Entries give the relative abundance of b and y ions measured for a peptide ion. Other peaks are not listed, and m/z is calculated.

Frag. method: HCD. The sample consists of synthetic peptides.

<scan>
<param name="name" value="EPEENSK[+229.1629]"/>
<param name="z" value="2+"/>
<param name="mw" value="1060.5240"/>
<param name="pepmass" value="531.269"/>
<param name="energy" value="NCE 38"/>
<mz_array>227.103 356.145 376.276 463.308 466.748 577.351 706.393 835.436</mz_array>
<intensity_array>19 15 69 100 11 82 38 25</intensity_array>
<ion>"b2" "b3" "y1" "y2" "y6²⁺" "y3" "y4" "y5"</ion>
</scan>

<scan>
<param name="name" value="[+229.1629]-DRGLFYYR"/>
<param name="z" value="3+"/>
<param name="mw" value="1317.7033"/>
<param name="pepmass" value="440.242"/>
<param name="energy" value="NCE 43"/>
<mz_array>175.119 251.153 279.664 336.206 338.182 345.197 409.740 487.764 491.271 501.246 648.314 671.404 761.398 818.420 981.536</mz_array>
<intensity_array>100 23 14 19 37 29 34 12 9 47 33 4 4 15 1</intensity_array>
<ion>"y1" "b2²⁺" "b3²⁺" "b4²⁺" "y2" "b1" "b5²⁺" "y7²⁺" "b6²⁺" "y3" "y4" "b4" "y5" "y6" "b6"</ion>
</scan>

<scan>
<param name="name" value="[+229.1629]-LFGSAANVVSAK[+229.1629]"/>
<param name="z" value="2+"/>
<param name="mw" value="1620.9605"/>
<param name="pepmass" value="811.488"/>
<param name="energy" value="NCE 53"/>
<mz_array>343.254 376.276 447.313 490.323 534.345 547.344 633.413 634.376 705.413 732.482 776.450 890.493</mz_array>
<intensity_array>100 23 10 30 13 29 5 40 25 1 15 16</intensity_array>
<ion>"b1" "y1" "y2" "b2" "y3" "b3" "y4" "b4" "b5" "y5" "b6" "b7"</ion>
</scan>

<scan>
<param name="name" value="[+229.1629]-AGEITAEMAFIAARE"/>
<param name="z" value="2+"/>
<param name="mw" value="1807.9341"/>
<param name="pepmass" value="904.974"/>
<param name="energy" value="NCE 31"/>
<mz_array>148.060 301.207 304.162 358.229 375.199 446.236 487.271 559.320 600.355 701.403 706.388 726.364 772.440 777.425 901.483 908.466 1032.523 1037.508 1103.560 1108.546 1209.593 1250.629 1322.677 1363.713 1508.741</mz_array>
<intensity_array>15 62 15 19 8 25 100 10 55 32 12 14 26 11 55 40 15 15 29 21 37 25 27 7 18</intensity_array>
<ion>"y1" "b1" "y2" "b2" "y3" "y4" "b3" "y5" "b4" "b5" "y6" "y13²⁺" "b6" "y7" "b7" "y8" "b8" "y9" "b9" "y10" "y11" "b10" "y12" "b11" "y14"</ion>
</scan>

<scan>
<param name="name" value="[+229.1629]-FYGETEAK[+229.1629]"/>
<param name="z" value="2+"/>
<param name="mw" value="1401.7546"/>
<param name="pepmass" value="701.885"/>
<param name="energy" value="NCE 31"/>
<mz_array>376.276 377.239 447.313 540.302 576.355 597.323 677.403 726.366 806.446 827.414 863.467 956.456 1026.531 1027.493</mz_array>
<intensity_array>25 88 62 38 12 12 38 50 12 12 62 50 100 38</intensity_array>
<ion>"y1" "b1" "y2" "b2" "y3" "b3" "y4" "b4" "y5" "b5" "y6" "b6" "y7" "b7"</ion>
</scan>

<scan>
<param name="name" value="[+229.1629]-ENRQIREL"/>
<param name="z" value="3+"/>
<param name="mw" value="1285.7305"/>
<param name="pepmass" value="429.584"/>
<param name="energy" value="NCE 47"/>
<mz_array>132.102 315.182 359.213 379.211 417.246 435.753 473.256 530.330 629.357 658.388</mz_array>
<intensity_array>41 87 100 50 65 26 54 28 18 15</intensity_array>
<ion>"y1" "b3²⁺" "b1" "b4²⁺" "y3" "b5²⁺" "b2" "y4" "b3" "y5"</ion>
</scan>